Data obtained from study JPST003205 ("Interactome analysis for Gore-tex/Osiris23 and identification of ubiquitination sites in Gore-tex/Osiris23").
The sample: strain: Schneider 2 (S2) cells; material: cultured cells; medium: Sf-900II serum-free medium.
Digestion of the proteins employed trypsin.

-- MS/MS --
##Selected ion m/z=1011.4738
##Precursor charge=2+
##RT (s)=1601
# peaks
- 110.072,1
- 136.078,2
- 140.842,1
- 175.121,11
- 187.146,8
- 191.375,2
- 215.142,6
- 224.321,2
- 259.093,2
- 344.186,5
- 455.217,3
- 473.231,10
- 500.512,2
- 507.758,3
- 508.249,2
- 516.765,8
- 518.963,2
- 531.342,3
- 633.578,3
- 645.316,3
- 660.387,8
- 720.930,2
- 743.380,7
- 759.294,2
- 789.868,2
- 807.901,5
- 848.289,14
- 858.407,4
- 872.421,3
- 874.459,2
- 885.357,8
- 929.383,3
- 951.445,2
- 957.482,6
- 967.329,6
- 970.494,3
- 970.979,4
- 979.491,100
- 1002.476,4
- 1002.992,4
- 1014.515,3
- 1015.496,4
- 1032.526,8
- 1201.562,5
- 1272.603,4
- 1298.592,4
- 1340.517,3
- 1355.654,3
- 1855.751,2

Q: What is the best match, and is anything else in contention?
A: TIEEIM(+15.99)AADQEDESLRR (99%)

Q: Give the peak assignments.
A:
- y1+, 175.121
- a2+, 187.146
- b2+, 215.142
- b3+, 344.186
- b4-H2O+, 455.217
- b4+, 473.231
- y8-H2O++, 507.758
- y8-NH3++, 508.249
- y8++, 516.765
- y4+, 531.342
- y11++, 645.316
- y5+, 660.387
- precursor-CH4SO++, 979.491
- precursor-H2O++, 1002.476
- y8-H2O+, 1014.515
- y8-NH3+, 1015.496
- y8+, 1032.526
- y10-NH3+, 1201.562
- y11-NH3+, 1272.603
- b12-CH4SO+, 1298.592

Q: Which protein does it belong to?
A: Rho GDP-dissociation inhibitor 3 (RhoGDI, Q9VW59), residues 29 to 45.

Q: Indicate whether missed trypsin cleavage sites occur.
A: 1, after R16.

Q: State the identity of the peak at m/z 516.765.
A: That's y8++ at m/z 516.765, in other words the last 8 residues (QEDESLRR), charge 2+.

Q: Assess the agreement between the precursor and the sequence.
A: Using the theoretical m/z of 1011.4759, one obtains an error of -2.0 ppm.